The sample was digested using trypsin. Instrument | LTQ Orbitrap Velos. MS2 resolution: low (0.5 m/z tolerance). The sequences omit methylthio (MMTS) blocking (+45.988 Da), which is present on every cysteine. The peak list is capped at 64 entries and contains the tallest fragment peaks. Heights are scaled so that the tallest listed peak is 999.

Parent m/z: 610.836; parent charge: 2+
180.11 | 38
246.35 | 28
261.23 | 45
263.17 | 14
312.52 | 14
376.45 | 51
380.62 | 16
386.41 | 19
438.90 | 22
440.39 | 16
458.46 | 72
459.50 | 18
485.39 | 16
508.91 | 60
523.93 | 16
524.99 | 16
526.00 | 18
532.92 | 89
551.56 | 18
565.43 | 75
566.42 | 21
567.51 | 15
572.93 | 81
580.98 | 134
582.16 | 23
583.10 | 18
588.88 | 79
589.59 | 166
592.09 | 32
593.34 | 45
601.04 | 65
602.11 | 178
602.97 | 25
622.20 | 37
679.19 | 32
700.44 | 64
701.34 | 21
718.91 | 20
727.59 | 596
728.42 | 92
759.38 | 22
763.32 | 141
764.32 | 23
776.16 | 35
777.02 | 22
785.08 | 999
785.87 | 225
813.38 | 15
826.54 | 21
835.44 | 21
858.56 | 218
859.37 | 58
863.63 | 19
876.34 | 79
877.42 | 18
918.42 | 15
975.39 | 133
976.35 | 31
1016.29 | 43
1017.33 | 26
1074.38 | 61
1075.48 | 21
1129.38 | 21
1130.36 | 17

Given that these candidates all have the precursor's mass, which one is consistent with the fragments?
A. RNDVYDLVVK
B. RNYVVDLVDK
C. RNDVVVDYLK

Option A. b and y ions that find a matching peak: 12 for A, 3 for B and 5 for C.

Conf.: confident
Marked peaks: [(858.56, "b7-H2O"), (763.32, "b6"), (975.39, "b8"), (532.92, "y9^2+"), (876.34, "b7"), (458.46, "y4"), (1074.38, "b9"), (976.35, "b8 isotope"), (764.32, "b6 isotope"), (835.44, "y7"), (1075.48, "b9 isotope"), (459.50, "y4 isotope"), (877.42, "b7 isotope")]